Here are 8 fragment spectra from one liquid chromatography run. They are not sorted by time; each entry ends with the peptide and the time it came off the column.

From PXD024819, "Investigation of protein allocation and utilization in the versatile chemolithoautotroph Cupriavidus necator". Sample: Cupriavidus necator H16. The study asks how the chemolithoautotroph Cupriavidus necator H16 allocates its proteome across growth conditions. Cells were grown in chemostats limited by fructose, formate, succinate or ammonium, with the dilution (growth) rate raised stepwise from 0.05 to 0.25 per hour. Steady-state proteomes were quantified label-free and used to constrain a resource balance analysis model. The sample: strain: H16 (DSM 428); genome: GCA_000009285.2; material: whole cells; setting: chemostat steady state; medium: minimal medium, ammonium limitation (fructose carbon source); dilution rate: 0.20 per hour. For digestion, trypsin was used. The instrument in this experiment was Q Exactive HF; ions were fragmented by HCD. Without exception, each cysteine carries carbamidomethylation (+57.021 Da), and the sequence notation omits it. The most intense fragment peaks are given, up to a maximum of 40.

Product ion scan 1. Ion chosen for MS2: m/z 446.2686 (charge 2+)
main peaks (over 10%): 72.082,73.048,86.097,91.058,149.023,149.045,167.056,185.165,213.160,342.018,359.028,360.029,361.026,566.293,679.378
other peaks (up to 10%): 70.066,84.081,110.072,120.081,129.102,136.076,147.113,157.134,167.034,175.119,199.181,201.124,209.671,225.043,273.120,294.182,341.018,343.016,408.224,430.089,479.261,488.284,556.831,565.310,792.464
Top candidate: VLISANFK
Match confidence: 99%
Peaks accounted for:
86.097  imm(L/I)
72.082  imm(V)
185.165  a2
213.160  b2
679.378  y6
566.293  y5
129.102  y1-H2O
120.081  imm(F)
147.113  y1
294.182  y2
479.261  y4
408.224  y3
792.464  y7
273.120  internal-SAN
84.081  imm(K-NH3)
201.124  internal-IS
Retention time: 36.2 min

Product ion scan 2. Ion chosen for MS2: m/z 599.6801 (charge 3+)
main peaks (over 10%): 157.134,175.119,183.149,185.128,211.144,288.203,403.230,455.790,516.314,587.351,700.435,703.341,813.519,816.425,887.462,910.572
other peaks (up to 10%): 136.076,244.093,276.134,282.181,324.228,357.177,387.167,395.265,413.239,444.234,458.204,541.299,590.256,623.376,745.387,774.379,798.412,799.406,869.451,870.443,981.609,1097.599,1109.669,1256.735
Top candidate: ALLDQFGAAPLLALDLR
Match confidence: 99%
Peaks accounted for:
288.203  y2
700.435  y6
587.351  y5
910.572  y8
183.149  internal-PL-CO
516.314  y4
157.134  a2
887.462  b9
185.128  b2
211.144  internal-PL
813.519  y7
455.790  y8^2
403.230  y3
816.425  b8
175.119  y1
324.228  internal-PLL
1109.669  y11
745.387  b7
1097.599  b11
276.134  internal-QF
244.093  internal-DQ
981.609  y9
869.451  b9-H2O
541.299  b5
357.177  internal-LDQ
395.265  internal-APLL
413.239  b4
623.376  internal-PLLALD
870.443  b9-NH3
1256.735  y12
798.412  b8-H2O
282.181  internal-APL
799.406  b8-NH3
Retention time: 72.2 min

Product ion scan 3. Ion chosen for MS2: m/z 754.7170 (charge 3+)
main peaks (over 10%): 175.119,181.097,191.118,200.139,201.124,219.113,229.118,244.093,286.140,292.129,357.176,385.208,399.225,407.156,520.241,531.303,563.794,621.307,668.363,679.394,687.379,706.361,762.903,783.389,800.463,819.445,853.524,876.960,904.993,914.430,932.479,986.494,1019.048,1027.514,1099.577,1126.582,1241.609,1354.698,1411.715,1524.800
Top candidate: AFYQDILGLDVLMDHGWIR
Match confidence: 99%
Peaks accounted for:
191.118  a2
1027.514  y8
914.430  y7
706.361  y12^2
668.363  y5
407.156  internal-YQD
219.113  b2
1411.715  y12
762.903  y13^2
1241.609  y10
292.129  internal-YQ
783.389  y6
876.960  y15^2
175.119  y1
399.225  internal-DILG
1126.582  y9
244.093  internal-QD
531.303  y4
201.124  internal-DI-CO
357.176  internal-QDI
229.118  internal-DI
932.479  y16-NH3^2
1524.800  y13
286.140  internal-GLD
819.445  y14^2
621.307  y10^2
385.208  internal-GLDV
563.794  y9^2
1354.698  y11
520.241  internal-YQDI
Retention time: 70.1 min

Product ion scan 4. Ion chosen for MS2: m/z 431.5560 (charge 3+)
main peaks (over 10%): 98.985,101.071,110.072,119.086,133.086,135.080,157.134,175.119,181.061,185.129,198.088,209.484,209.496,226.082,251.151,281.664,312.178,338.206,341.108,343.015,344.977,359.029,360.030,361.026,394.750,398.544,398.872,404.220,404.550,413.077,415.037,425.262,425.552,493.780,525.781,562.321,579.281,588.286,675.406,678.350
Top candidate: QNDM[Oxidation]ILHLHR
Match confidence: 99%
Peaks accounted for:
110.072  imm(H)
425.262  y3
175.119  y1
562.321  y4
281.664  y4^2
312.178  y2
425.552  parent-H2O^3
338.206  y5^2
675.406  y5
101.071  a1
394.750  y6^2
525.781  y8^2
493.780  y8-CH4SO^2
341.108  b3-NH3
226.082  b2-NH3
251.151  internal-LH
Retention time: 23.7 min

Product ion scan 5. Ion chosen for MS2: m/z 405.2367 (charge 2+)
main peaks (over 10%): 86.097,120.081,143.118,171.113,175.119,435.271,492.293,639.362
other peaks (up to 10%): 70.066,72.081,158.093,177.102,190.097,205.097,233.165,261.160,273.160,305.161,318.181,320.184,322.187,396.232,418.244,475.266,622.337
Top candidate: GLFGLFR
Match confidence: 99%
Peaks accounted for:
143.118  a2
120.081  imm(F)
492.293  y4
86.097  imm(L/I)
639.362  y5
171.113  b2
435.271  y3
175.119  y1
322.187  y2
305.161  y2-NH3
320.184  y5^2
205.097  internal-FG
318.181  b3
396.232  parent-H2O^2
177.102  internal-FG-CO
233.165  internal-LF-CO
158.093  y1-NH3
622.337  y5-NH3
475.266  y4-NH3
261.160  internal-LF
418.244  y3-NH3
Retention time: 55.9 min

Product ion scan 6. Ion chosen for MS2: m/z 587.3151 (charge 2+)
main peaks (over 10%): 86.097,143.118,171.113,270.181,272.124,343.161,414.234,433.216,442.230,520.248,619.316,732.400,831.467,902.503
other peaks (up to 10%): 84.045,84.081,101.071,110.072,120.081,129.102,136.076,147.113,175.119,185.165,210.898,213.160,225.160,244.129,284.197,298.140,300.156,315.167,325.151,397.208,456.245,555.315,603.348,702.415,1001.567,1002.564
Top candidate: GDVAVLVSNSGR
Match confidence: 99%
Peaks accounted for:
732.400  y7
619.316  y6
272.124  b3
343.161  b4
520.248  y5
171.113  internal-VA
831.467  y8
143.118  internal-VA-CO
902.503  y9
270.181  internal-VAV
442.230  b5
86.097  imm(L/I)
433.216  y4
414.234  a5
315.167  a4
555.315  b6
175.119  y1
244.129  a3
213.160  internal-VL
325.151  b4-H2O
284.197  internal-AVL
1002.564  y10 M+1
1001.567  y10
185.165  internal-VL-CO
Retention time: 32.0 min

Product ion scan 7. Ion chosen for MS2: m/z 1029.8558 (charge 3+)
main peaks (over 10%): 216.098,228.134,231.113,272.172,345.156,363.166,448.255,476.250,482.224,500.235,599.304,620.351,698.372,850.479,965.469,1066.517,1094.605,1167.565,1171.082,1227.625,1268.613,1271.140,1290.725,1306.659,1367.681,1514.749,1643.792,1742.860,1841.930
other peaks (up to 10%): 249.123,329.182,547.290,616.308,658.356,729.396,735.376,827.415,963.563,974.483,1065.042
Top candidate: FTNIASLPDSTVVVEFVTTTTEDGYKPR
Match confidence: 99%
Peaks accounted for:
1171.082  y21^2
1268.613  y11
1643.792  y14
363.166  b3
1742.860  y15
1306.659  y24^2
1514.749  y13
1841.930  y16
620.351  y5
1367.681  y12
345.156  b3-H2O
1271.140  y23^2
448.255  a4
599.304  internal-PDSTVV
1167.565  y10
1227.625  y22^2
476.250  b4
1066.517  y9
500.235  internal-PDSTV
272.172  y2
228.134  internal-NI
216.098  internal-TN
965.469  y8
231.113  b2-H2O
729.396  b7-H2O
249.123  b2
547.290  b5
616.308  b6-H2O
1065.042  y19^2
329.182  internal-TNI
735.376  y6
Retention time: 64.6 min

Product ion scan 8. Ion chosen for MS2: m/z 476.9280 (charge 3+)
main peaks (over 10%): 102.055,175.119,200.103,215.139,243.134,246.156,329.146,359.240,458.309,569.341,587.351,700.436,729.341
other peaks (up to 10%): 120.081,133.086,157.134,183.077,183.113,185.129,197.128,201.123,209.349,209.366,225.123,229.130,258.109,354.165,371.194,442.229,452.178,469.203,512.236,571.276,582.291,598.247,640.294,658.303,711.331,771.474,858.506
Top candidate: AQEIESAIEVLAR
Match confidence: 99%
Peaks accounted for:
587.351  y5
458.309  y4
359.240  y3
175.119  y1
246.156  y2
700.436  y6
102.055  imm(E)
200.103  b2
329.146  b3
243.134  internal-EI
215.139  internal-EI-CO
569.341  y5-H2O
729.341  b7
711.331  b7-H2O
183.077  b2-NH3
442.229  b4
640.294  b6-H2O
858.506  y8
658.303  b6
258.109  internal-QE
229.130  y2-NH3
771.474  y7
185.129  internal-AI
157.134  internal-AI-CO
371.194  internal-QEI
571.276  b5
225.123  internal-EI-H2O
Retention time: 51.0 min